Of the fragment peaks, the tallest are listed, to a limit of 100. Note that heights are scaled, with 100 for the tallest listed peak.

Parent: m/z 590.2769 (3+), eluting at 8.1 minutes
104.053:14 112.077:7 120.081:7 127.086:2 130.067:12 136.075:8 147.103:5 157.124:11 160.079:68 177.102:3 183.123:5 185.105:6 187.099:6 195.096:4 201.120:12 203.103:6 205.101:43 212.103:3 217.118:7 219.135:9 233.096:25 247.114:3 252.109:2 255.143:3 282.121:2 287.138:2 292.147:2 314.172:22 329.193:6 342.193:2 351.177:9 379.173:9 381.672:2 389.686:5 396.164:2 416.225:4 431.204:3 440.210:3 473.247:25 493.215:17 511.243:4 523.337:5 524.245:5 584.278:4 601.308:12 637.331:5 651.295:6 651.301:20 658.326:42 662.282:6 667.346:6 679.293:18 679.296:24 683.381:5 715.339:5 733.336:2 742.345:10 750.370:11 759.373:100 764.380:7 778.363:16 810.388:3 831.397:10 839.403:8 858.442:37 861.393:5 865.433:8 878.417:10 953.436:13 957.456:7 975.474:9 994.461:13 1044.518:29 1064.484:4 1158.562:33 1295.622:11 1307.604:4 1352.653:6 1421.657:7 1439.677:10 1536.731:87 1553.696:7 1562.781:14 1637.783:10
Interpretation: MTPSGHNWVTGQGSGPR
Estimated confidence: 99%
Modified residues: none
Error: -1.3 ppm
Explained intensity: 55%
Cleavages seen: 14 of 16
Measured neutral mass: 1767.809 Da
Labelled peaks:
| m/z | ion |
|---|---|
| 104.053 | imm M |
| 205.101 | a2 |
| 233.096 | b2 |
| 252.109 | int(HN) |
| 255.143 | y2-NH3 |
| 282.121 | int(SGH) |
| 292.147 | y6-H2O++ |
| 329.193 | y3 |
| 379.173 | int(PSGH) |
| 396.164 | int(SGHN) |
| 416.225 | y4 |
| 473.247 | y5 |
| 493.215 | int(PSGHN) |
| 584.278 | parent-H2O+++ |
| 601.308 | y6 |
| 658.326 | y7 |
| 679.296 | int(PSGHNW) |
| 742.345 | y8-NH3 |
| 759.373 | y8 |
| 810.388 | y16-H2O++ |
| 858.442 | y9 |
| 1044.518 | y10 |
| 1158.562 | y11 |
| 1295.622 | y12 |
| 1352.653 | y13 |
| 1421.657 | y14-H2O |
| 1439.677 | y14 |
| 1536.731 | y15 |
| 1637.783 | y16 |

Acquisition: Cleavage enzyme: trypsin.